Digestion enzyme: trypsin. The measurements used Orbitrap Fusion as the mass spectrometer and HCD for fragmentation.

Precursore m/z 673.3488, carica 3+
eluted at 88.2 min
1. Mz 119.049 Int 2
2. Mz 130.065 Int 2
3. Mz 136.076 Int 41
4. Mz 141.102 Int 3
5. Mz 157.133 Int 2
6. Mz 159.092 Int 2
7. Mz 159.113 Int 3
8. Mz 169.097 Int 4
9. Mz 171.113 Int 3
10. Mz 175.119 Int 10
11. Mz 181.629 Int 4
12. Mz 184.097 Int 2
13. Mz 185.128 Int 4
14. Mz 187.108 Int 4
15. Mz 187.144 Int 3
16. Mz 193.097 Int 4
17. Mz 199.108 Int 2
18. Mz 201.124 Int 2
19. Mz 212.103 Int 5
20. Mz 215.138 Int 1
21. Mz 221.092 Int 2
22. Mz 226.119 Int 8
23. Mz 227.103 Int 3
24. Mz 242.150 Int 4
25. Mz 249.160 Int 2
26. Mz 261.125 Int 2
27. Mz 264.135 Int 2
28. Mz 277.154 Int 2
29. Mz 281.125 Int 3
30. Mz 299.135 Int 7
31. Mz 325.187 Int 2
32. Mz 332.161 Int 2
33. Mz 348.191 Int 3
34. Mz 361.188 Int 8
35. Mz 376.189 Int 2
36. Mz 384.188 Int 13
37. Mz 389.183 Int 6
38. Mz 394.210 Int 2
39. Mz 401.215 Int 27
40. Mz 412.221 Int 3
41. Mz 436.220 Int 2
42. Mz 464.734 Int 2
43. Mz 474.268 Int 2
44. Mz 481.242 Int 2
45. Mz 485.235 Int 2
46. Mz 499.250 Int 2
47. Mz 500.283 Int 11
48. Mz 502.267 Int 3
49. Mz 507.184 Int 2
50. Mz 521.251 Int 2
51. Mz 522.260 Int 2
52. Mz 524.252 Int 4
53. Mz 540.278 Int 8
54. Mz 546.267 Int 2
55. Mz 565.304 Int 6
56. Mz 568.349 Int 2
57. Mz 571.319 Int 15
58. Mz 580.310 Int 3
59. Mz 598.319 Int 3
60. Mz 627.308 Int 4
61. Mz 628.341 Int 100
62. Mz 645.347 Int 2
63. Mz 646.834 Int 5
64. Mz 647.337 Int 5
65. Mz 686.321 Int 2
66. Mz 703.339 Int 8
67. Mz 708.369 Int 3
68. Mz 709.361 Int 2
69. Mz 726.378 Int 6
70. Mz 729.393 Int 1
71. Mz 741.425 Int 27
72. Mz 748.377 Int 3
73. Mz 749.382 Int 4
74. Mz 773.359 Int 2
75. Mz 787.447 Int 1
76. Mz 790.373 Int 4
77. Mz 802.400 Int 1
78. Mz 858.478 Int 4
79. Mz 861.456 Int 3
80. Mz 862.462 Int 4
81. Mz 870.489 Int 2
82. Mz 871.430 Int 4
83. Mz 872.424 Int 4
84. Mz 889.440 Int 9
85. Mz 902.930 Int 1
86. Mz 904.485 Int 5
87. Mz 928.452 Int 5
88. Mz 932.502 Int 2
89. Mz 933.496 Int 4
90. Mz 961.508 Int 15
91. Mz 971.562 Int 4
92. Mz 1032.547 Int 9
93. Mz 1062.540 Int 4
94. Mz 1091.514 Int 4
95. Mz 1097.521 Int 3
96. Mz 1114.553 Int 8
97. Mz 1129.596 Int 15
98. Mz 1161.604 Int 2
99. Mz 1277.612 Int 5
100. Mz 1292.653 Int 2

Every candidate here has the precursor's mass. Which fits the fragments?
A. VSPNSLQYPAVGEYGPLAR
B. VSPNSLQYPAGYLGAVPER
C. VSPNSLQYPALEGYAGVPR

Answer: B

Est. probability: 99%
What each peak is:
imm Y 136.076
a2 159.113
b2-H2O 169.097
internal LG 171.113
y1 175.119
b2 187.108
internal GY-CO 193.097
internal PE-CO 199.108
internal SL 201.124
internal PN 212.103
internal GY 221.092
internal PAG 226.119
internal PE 227.103
internal LQ 242.150
internal YP 261.125
y5-H2O^2 277.154
internal SPN-H2O 281.125
internal SPN 299.135
internal GAVP 325.187
internal YPA 332.161
y3-NH3 384.188
internal QYP 389.183
y3 401.215
internal PNSL 412.221
b5 485.235
y4 500.283
internal LQYP 502.267
internal PNSLQ 540.278
y11^2 565.304
y5 571.319
b6-H2O 580.310
b6 598.319
y6 628.341
y12^2 646.834
y12^2 isotope 647.337
internal PNSLQY 703.339
b7-H2O 708.369
b7 726.378
y7 741.425
b8-H2O 871.430
b8 889.440
y8 904.485
y9 961.508
y10 1032.547
b11-NH3 1097.521
b11 1114.553
y11 1129.596
b12 1277.612
y12 1292.653